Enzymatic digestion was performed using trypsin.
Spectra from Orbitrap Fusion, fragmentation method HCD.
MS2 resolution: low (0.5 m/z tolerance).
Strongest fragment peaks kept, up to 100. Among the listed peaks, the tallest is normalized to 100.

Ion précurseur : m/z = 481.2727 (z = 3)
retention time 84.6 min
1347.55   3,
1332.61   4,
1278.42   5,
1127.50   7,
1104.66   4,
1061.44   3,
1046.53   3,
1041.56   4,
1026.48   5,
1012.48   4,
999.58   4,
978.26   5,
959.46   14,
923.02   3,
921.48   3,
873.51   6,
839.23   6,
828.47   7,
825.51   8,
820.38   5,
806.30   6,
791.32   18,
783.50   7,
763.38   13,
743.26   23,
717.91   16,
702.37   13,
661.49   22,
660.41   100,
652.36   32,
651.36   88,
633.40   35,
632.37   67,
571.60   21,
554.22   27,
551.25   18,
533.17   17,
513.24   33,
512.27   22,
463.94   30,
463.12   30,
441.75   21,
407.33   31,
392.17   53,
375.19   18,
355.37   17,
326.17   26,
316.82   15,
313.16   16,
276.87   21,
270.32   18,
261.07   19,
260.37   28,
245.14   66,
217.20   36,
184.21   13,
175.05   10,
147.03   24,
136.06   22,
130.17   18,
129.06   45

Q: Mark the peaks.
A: [(129.06, "a2 or y1-H2O"), (147.03, "y1"), (260.37, "y2"), (313.16, "b3"), (326.17, "y5²⁺"), (392.17, "y6²⁺"), (407.33, "y3"), (513.24, "b5"), (554.22, "y4"), (651.36, "y5"), (652.36, "y5 M+1"), (660.41, "b6"), (661.49, "b6 M+1"), (791.32, "b7"), (999.58, "y8-NH3")]

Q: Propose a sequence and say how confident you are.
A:
1. GVRLSFMPFFLK (99%)

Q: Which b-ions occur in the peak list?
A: b3, b5, b6 and b7.

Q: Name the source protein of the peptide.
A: Dihydrolipoamide acetyltransferase component of pyruvate dehydrogenase complex (XELAEV_18025465mg, A0A974D1Q3), residues 413 to 424 (shared; other genes: 3).